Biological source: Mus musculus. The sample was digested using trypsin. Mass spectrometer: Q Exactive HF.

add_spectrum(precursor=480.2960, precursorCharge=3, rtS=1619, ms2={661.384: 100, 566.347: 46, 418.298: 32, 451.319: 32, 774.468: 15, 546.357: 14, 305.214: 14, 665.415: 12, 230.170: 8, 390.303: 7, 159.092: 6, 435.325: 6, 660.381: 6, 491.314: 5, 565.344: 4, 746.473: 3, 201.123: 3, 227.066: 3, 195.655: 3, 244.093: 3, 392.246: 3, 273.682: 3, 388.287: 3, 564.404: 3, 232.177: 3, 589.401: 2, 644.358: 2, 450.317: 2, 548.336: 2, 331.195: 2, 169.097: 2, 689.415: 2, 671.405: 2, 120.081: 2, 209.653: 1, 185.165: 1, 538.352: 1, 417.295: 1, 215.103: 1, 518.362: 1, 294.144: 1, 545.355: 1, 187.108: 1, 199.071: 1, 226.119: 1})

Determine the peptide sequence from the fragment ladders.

The precursor is at m/z 480.2960, its charge is 3+, and its neutral mass is 1437.866 Da.

y ladder as read from the C-terminus, with water plus a proton (19.018) as the base:
y1 451.319: +432.301 = K(+304.21)
y2 566.347: +115.028 = D
y3 665.415: +99.068 = V
Remaining mass between the last y ion and MH+: 773.46 = unidentified residues

b series from the N-terminal end, starting value H+ (1.007):
b1 418.298: +417.291 = L/I with the terminal +304.21
b2 546.357: +128.059 = Q
b3 661.384: +115.027 = D
b4 774.468: +113.084 = L/I
From the end of the b ladder to the whole peptide (MH+, less water): 646.39 = unidentified residues

The peptide comes out as [TMTpro]-LQDLVDK[TMTpro], calculated mass 1437.869 Da. The mass differences alone cannot distinguish L from I.

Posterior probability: 99%
Peak annotations: y(1) = 451.32, y(2) = 566.35, y(3) = 665.42, b(1) = 418.30, b(2) = 546.36, b(3) = 661.38, b(4) = 774.47, y(2)-H2O = 548.34, b(3)-NH3 = 644.36, a(1) = 390.30, a(2) = 518.36, a(4) = 746.47, int. VD-CO = 187.11, int. VD = 215.10, int. QD = 244.09, cleaved tag = 305.21